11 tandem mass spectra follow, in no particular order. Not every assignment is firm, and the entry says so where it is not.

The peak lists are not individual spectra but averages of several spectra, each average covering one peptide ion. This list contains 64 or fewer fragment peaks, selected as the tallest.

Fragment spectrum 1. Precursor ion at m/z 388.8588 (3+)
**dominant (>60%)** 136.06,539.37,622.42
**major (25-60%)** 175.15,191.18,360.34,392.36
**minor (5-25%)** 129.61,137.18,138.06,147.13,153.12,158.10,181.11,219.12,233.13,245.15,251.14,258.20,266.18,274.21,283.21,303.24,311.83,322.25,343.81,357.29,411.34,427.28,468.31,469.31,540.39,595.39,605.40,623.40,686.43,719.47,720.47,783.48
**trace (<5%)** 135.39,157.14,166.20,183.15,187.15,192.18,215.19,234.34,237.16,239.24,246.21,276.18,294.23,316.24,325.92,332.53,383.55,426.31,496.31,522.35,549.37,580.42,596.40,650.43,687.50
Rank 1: AFYPM[Oxidation]AGHVR
Estimated confidence: 0.99
Alternative assignments: none
Modified residues: oxidation on M5
Theoretical neutral mass: 1163.5546 Da
Matched intensity: 49%
Order taken from the database: A1-F2
Marked peaks: 136.06 = Imm-Y; 157.14 = y1-H2O; 158.10 = y1-NH3; 175.15 = y1; 191.18 = a2; 219.12 = b2; 274.21 = y2; 343.81 = y6 2+; 392.36 = y7 2+; 411.34 = y3; 468.31 = y4; 469.31 = y4 13C; 539.37 = y5; 540.39 = y5 13C; 686.43 = y6; 687.50 = y6 13C; 783.48 = y7

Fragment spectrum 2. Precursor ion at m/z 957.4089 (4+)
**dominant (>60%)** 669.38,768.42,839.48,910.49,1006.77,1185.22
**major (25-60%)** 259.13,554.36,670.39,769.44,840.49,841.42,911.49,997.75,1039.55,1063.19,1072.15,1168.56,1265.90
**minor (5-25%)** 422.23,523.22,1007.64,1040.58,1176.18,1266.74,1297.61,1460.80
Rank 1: EIYEEEDKGERLEFEDEPEYEEEAAVDYDEK
Estimated confidence: 0.90
Alternative assignments: none
Modified residues: none
Theoretical neutral mass: 3825.6065 Da
Matched intensity: 69%
Order taken from the database: E1-D16, E17-Y20, Y28-K31
Marked peaks: 554.36 = y4; 669.38 = y5; 670.39 = y5 13C; 768.42 = y6; 769.44 = y6 13C; 839.48 = y7; 840.49 = y7 13C; 910.49 = y8; 911.49 = y8 13C; 997.75 = b16-H2O 2+; 1006.77 = b16 2+; 1039.55 = y9; 1040.58 = y9 13C; 1168.56 = y10; 1265.90 = b20 2+; 1297.61 = y11

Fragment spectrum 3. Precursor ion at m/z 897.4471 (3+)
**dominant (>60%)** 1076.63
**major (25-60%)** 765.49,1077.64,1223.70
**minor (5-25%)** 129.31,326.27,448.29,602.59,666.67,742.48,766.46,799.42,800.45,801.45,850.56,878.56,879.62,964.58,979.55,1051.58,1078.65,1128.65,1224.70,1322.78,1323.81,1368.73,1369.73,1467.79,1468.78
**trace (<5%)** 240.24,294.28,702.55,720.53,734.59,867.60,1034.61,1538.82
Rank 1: ALSHGVAVDNSTSEVFPTITTDSSVR
Estimated confidence: 0.90
Alternative assignments: none
Modified residues: none
Theoretical neutral mass: 2689.3195 Da
Matched intensity: 79%
Order taken from the database: A1-D9, S13-E14, T20-D22, S23-R26
Marked peaks: 448.29 = y4; 734.59 = b15 2+; 765.49 = y7; 766.46 = y7 13C; 850.56 = b9; 878.56 = y8; 879.62 = y8 13C; 964.58 = b10; 979.55 = y9; 1034.61 = b11-NH3; 1051.58 = b11; 1076.63 = y10; 1077.64 = y10 13C; 1223.70 = y11; 1224.70 = y11 13C; 1322.78 = y12; 1323.81 = y12 13C; 1368.73 = b14; 1369.73 = b14 13C; 1467.79 = b15; 1468.78 = b15 13C; 1538.82 = y14

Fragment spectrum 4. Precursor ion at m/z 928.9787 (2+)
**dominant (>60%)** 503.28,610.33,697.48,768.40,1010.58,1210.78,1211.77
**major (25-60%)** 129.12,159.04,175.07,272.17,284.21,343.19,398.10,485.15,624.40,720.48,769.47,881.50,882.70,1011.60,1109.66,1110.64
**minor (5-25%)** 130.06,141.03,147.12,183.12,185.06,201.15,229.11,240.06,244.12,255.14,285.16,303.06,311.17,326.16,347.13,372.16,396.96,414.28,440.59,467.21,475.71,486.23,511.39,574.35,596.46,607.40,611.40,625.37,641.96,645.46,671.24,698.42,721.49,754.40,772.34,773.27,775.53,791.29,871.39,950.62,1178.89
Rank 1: ASTNSWTVEIASPVAAPR
Estimated confidence: 0.99
Alternative assignments: none
Modified residues: none
Theoretical neutral mass: 1855.9428 Da
Matched intensity: 49%
Order taken from the database: A1-W6, P13-V14
Marked peaks: 141.03 = b2-H2O; 175.07 = y1; 255.14 = y2-NH3; 272.17 = y2; 326.16 = y3-NH3; 343.19 = y3; 414.28 = y4; 610.33 = y6; 611.40 = y6 13C; 697.48 = y7; 698.42 = y7 13C; 768.40 = y8; 769.47 = y8 13C; 881.50 = y9; 1010.58 = y10; 1011.60 = y10 13C; 1109.66 = y11; 1110.64 = y11 13C; 1210.78 = y12; 1211.77 = y12 13C

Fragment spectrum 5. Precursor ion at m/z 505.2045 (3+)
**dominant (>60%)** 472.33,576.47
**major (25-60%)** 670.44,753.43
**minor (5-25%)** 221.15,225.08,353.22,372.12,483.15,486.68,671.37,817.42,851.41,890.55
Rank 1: AES[Phospho]SSHM[Oxidation]ESPLSR
Estimated confidence: 0.35
Alternative assignments: AESS[Phospho]SHM[Oxidation]ESPLSR, probability 0.20; AESSSHM[Oxidation]ES[Phospho]PLSR, probability 0.15; AESSS[Phospho]HM[Oxidation]ESPLSR, probability 0.15
Localization is not certain.
Marked peaks (best match): 472.33 = y4; 486.68 = y8 2+; 670.44 = b12 2+; 817.42 = y7-H2O

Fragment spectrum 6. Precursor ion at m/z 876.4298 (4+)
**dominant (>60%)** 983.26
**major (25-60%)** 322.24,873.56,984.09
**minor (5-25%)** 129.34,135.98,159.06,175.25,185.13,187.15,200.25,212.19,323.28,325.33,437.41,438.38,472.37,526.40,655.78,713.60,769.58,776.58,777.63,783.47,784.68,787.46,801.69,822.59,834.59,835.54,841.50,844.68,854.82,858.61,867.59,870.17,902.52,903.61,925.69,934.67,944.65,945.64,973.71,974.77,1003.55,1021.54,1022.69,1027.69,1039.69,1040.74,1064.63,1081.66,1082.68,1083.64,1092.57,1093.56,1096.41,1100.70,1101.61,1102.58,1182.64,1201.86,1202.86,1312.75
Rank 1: DKIDESVDAQPNLLPGELEQETHAPPELDFR
Estimated confidence: 0.99
Alternative assignments: none
Modified residues: none
Theoretical neutral mass: 3501.6900 Da
Matched intensity: 51%
Order taken from the database: D1-D4, E5-V7, A9-Q10, P11-N12, G16-E17, L18-E21, P26-D29
Marked peaks: 175.25 = y1; 322.24 = y2; 472.37 = b4; 713.60 = b13 2+; 776.58 = y6; 787.46 = b7; 841.50 = y14 2+; 873.56 = y7; 902.52 = b8; 903.61 = b8 13C; 934.67 = y16 2+; 944.65 = y8; 945.64 = y8 13C; 983.26 = y17 2+; 1039.69 = y18 2+; 1064.63 = y9-NH3; 1081.66 = y9; 1083.64 = b10-H2O; 1101.61 = b10; 1102.58 = b10 13C; 1182.64 = y10; 1201.86 = y21 2+; 1312.75 = b12

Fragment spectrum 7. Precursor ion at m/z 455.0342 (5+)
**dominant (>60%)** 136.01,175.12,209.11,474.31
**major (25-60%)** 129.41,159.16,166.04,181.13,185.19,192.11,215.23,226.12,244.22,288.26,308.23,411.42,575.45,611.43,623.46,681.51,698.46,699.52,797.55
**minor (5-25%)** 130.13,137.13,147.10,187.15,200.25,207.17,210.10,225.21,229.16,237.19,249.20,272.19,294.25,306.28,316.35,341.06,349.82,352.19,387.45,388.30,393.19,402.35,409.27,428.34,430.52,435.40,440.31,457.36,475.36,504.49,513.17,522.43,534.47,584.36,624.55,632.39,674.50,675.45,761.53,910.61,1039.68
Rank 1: AHVLTHDTGYHQ[Deamidated]LVSHWLR
Estimated confidence: 0.99
Alternative assignments: none
Modified residues: deamidation on Q12
Theoretical neutral mass: 2270.1345 Da
Matched intensity: 45%
Order taken from the database: A1-H2, L4-T5, H6-H11
Marked peaks: 136.01 = Imm-Y; 159.16 = Imm-W; 175.12 = y1; 181.13 = a2; 209.11 = b2; 288.26 = y2; 306.28 = y4 2+; 308.23 = b3; 349.82 = y5 2+; 474.31 = y3; 475.36 = y3 13C; 522.43 = b5; 611.43 = y4; 681.51 = b12 2+; 698.46 = y5; 699.52 = y5 13C; 797.55 = y6; 910.61 = y7; 1039.68 = y8

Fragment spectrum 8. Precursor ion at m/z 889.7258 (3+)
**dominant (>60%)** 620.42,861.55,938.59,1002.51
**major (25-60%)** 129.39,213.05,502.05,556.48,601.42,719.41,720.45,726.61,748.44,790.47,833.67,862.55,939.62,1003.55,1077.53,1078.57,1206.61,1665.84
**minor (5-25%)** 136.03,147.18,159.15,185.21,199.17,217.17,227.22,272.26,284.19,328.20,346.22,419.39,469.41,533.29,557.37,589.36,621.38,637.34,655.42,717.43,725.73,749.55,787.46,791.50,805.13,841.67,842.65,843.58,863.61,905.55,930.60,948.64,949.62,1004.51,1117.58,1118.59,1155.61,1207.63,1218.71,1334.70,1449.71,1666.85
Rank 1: ERWEFISEEQDTDPDAVSNM[Oxidation]PR
Estimated confidence: 0.99
Alternative assignments: none
Modified residues: oxidation on M20
Theoretical neutral mass: 2666.1555 Da
Matched intensity: 61%
Order taken from the database: E1-E4, P21-R22
Marked peaks: 159.15 = Imm-W; 272.26 = y2; 419.39 = y3; 502.05 = y9 2+; 533.29 = y4; 601.42 = b4; 620.42 = y5; 621.38 = y5 13C; 719.41 = y6; 725.73 = b11 2+; 748.44 = b5; 790.47 = y7; 791.50 = y7 13C; 833.67 = b13 2+; 843.58 = b6-H2O; 861.55 = b6; 862.55 = b6 13C; 905.55 = y8; 930.60 = b15-H2O 2+ or b7-H2O; 948.64 = b7; 949.62 = b7 13C; 1002.51 = y9; 1003.55 = y9 13C; 1077.53 = b8; 1078.57 = b8 13C; 1117.58 = y10; 1118.59 = y10 13C; 1206.61 = b9; 1207.63 = b9 13C; 1218.71 = y11; 1334.70 = b10; 1449.71 = b11; 1665.84 = b13; 1666.85 = b13 13C

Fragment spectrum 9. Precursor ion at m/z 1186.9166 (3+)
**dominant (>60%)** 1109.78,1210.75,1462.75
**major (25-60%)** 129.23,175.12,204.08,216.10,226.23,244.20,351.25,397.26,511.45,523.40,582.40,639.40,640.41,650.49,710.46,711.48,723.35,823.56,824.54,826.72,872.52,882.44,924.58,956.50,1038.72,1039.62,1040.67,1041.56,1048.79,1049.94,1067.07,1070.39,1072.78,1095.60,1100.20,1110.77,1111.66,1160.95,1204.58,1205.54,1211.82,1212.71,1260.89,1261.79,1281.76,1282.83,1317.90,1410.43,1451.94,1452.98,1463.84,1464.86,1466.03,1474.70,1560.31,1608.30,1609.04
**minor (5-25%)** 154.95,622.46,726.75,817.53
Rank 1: ENTPGIENAIISTHC[Carbamidomethyl]QNDLGLATANTLAGAHAGAR
Estimated confidence: 0.99
Alternative assignments: none
Modified residues: carbamidomethylation on C15
Theoretical neutral mass: 3557.7281 Da
Matched intensity: 43%
Order taken from the database: E1-N2, P4-I6, E7-I10, I11-S12, T13-L19, G20-L21, H31-A34
Marked peaks: 175.12 = y1; 226.23 = b2-H2O; 244.20 = b2; 511.45 = y5; 582.40 = y6; 622.46 = y7-NH3; 639.40 = y7; 710.46 = y8; 723.35 = b7-H2O; 726.75 = y16 2+; 823.56 = y9; 824.54 = y9 13C; 924.58 = y10; 1038.72 = y11; 1039.62 = b10; 1109.78 = y12; 1110.77 = y12 13C; 1160.95 = y23 2+; 1210.75 = y13; 1211.82 = y13 13C; 1260.89 = y25 2+; 1281.76 = y14; 1282.83 = y14 13C; 1451.94 = y16; 1474.70 = y29 2+; 1608.30 = y32 2+

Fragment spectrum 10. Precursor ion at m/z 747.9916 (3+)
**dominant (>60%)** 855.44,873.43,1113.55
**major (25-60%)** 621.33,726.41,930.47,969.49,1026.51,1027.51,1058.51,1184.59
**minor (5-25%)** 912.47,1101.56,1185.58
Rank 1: EGSRQEGEGQASGNSFDNASSK
Estimated confidence: 0.90
Alternative assignments: none
Modified residues: none
Theoretical neutral mass: 2240.9530 Da
Matched intensity: 100%
Order taken from the database: E1-E8, S15-F16, D17-K22
Marked peaks: 621.33 = y6; 726.41 = b7-H2O; 855.44 = y8; 873.43 = b8; 912.47 = b9-H2O; 930.47 = b9; 969.49 = y9; 1026.51 = y10; 1027.51 = y10 13C; 1058.51 = b10; 1101.56 = a11; 1113.55 = y11; 1184.59 = y12; 1185.58 = y12 13C

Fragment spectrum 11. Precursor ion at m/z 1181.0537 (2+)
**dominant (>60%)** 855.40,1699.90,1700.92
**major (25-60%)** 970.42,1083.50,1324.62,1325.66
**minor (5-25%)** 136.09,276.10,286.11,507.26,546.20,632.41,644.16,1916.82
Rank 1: AM[Oxidation]AGVSEPFMGALLDGYGAAGGFR
Estimated confidence: 0.90
Alternative assignments: none
Modified residues: oxidation on M2
Theoretical neutral mass: 2360.0929 Da
Matched intensity: 89%
Order taken from the database: A1-E7, P8-M10, G11-L13, G16-A19, A20-R24
Marked peaks: 136.09 = Imm-Y; 507.26 = y5; 644.16 = b7-H2O; 855.40 = y9; 970.42 = y10; 1083.50 = y11; 1324.62 = y14; 1325.66 = y14 13C; 1699.90 = y17; 1700.92 = y17 13C

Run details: Sample organism: Zea mays. Fragmentation: HCD. Low-resolution MS/MS; allow 0.5 m/z on fragment masses.